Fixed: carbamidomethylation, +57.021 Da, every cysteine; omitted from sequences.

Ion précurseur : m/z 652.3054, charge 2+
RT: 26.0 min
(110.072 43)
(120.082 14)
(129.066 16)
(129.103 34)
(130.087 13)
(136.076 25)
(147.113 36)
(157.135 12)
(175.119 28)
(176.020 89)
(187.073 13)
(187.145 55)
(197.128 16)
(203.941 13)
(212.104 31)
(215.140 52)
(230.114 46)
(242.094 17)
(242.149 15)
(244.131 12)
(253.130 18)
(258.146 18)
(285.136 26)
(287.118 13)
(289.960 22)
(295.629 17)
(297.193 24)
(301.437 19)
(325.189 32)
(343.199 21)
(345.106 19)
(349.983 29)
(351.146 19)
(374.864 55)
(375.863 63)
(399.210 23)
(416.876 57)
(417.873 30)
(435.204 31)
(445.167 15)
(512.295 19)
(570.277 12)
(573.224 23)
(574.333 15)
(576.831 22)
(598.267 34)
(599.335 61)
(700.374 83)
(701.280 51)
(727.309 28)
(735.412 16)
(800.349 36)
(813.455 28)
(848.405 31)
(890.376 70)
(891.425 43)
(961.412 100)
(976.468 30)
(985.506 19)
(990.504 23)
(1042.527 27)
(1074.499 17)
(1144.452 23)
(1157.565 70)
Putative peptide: GATLAYEYCQK
P(correct): 0.99
Molecular formula: C57H86N14O19S; Monoisotopic mass: 1302.5914 Da; Explained intensity: 27%; Backbone bonds with an ion: 8 of 10; Protein: L-2-hydroxyglutarate dehydrogenase, mitochondrial (l2hgdh, B8A6D3); Location: 105-115; Neutral mass: 1302.596 Da; Stretches of unproven order: G1-A2, C9-Q10
Assigned peaks:
147.113 → y1
435.204 → y3
598.267 → y4
727.309 → y5
890.376 → y6
961.412 → y7
1074.499 → y8
129.066 → b2
230.114 → b3
343.199 → b4
129.103 → y1-H2O
130.087 → y1-NH3
258.146 → y2-NH3
212.104 → b3-H2O
325.189 → b4-H2O
136.076 → imm. Y

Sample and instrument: Organism(s): Danio rerio. Experimental condition: material: gastrointestinal tract. Digestion was done with trypsin. Acquired on Q Exactive HF with HCD.